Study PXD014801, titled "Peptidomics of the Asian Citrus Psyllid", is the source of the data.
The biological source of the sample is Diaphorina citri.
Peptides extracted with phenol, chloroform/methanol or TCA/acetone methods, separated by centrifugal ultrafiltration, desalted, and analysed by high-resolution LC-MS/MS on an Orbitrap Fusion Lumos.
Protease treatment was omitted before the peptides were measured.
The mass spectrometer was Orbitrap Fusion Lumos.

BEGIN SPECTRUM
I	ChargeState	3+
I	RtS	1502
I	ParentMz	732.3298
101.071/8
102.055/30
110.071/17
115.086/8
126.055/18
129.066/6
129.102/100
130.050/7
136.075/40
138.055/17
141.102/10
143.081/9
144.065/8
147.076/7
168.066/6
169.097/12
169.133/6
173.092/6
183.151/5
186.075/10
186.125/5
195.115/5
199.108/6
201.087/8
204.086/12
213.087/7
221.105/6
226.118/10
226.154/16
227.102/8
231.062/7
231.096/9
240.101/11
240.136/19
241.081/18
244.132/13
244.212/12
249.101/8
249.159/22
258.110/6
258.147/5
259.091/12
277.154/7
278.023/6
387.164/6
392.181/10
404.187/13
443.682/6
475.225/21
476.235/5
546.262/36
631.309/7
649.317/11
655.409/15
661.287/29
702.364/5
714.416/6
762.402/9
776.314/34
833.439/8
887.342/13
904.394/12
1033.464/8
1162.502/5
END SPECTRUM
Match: YLDKEIAAEEEQDDAARND
Assignment confidence: 99%
Runners-up: none in contention
Formula: C90H139N25O39 | Calculated mass: 2193.9662 Da | Bonds covered: 10 of 18 | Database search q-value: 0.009 | Order not fixed by the main ion series: Y1-L2, K4-E5, A8-Q12, R17-D19
Peak annotations: Y immonium 136.08 | y_5 546.26 | y_7 776.31 | E immonium 102.06 | y_6 661.29 | a_2 249.16 | y_4 475.23 | y_8-NH3 887.34 | y_3 404.19 | b_5 649.32 | b_3 392.18 | b_6 762.40 | b_7 833.44 | Q immonium 101.07 | b_2 277.15 | b_5-H2O 631.31 | y_2-NH3 231.06 | int DAA 258.11 | y_3-NH3 387.16 | y_8-H2O^2+ 443.68